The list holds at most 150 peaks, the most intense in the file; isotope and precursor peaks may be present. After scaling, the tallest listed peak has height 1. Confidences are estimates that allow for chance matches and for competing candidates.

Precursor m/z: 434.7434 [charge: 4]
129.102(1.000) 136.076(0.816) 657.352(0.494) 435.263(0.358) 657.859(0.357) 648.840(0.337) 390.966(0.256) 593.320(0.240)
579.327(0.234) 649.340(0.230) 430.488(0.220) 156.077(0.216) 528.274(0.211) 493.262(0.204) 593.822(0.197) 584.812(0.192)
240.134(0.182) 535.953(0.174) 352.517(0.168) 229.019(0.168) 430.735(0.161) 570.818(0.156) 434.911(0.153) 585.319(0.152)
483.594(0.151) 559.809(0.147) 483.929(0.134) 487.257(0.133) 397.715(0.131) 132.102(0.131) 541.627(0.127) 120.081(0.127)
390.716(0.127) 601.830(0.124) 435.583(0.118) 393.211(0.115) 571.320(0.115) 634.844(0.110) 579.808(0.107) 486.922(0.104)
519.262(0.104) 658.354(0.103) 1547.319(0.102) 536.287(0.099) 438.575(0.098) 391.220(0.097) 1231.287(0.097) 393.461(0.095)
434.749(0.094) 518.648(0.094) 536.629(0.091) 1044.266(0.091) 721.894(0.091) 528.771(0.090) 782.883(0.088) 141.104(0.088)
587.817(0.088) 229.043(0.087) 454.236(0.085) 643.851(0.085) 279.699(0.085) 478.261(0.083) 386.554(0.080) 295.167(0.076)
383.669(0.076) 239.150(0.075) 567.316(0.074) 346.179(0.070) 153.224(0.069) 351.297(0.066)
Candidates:
* KNRAGSSRQSIQKYI 90%
Calculated monoisotopic mass: 1734.9489 Da; Error: -2.5 ppm; Explained intensity: 38%; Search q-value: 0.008; From protein: Histone H1.0 (H1-0, P07305); Position in protein: 40-54; Taxon: Homo sapiens
What each peak is:
* 132.102 = y1
* 136.076 = immonium Y
* 295.167 = y2
* 430.488 = parent-17^4
* 430.735 = parent-17^4 13C
* 438.575 = b12^3
* 493.262 = b9^2
* 528.274 = b10-17^2
* 528.771 = b10-17^2 13C
* 536.629 = y14^3
* 579.327 = parent^3
* 584.812 = b11-17^2
* 593.320 = b11^2
* 593.822 = b11^2 13C
* 648.840 = b12-17^2
* 649.340 = b12-17^2 13C
* 657.352 = b12^2
* 657.859 = b12^2 13C

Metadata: Sample species: Homo sapiens. Sample conditions: material: frontal cortex; clinical group: Alzheimer's disease. The digest was prepared with Lys-N. Setup: Orbitrap Eclipse, HCD.